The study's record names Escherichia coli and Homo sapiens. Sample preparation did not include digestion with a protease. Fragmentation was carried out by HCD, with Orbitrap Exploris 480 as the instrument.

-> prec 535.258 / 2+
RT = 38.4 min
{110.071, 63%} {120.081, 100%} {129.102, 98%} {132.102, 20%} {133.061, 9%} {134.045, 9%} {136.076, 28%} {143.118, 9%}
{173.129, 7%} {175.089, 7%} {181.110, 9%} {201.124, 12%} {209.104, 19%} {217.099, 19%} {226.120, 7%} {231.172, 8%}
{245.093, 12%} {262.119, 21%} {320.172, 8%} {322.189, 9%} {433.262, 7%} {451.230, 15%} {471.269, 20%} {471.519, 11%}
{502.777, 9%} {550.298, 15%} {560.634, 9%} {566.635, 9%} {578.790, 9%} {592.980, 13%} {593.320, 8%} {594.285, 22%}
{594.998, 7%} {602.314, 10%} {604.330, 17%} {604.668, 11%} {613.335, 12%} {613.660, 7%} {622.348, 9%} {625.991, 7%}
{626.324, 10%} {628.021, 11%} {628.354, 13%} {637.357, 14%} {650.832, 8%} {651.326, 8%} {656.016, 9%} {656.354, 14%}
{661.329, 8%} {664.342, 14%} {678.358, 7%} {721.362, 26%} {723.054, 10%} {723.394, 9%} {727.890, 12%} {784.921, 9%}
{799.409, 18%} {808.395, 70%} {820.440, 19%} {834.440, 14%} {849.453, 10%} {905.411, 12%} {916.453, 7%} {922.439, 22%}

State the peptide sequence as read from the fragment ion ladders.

With a charge of 2+, the precursor at m/z 535.258 amounts to 1068.501 Da as a neutral molecule.

Stepping through the y ions from the C-terminus, beginning from water plus a proton (19.018):
y2 322.189: +303.171 = perhaps F + R (order unknown)
y3 451.230: +129.041 = E
y4 550.298: +99.068 = V
y5 664.342: +114.044 = N
y6 721.362: +57.020 = G
y7 808.395: +87.033 = S
y8 922.439: +114.044 = N
Step from the last y ion to MH+: 147.07 = F

These singly charged ions give only part of the sequence: FNSGNVE[303.171].

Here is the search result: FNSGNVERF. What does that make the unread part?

RF weighs 303.170, for the gap of 303.171.
The peptide's calculated mass is 1068.499 Da.

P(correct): 0.99
Matched peaks:
322.189	y2
451.230	y3
550.298	y4
664.342	y5
721.362	y6
808.395	y7
922.439	y8
262.119	b2
905.411	y8-NH3
245.093	b2-NH3
120.081	immonium F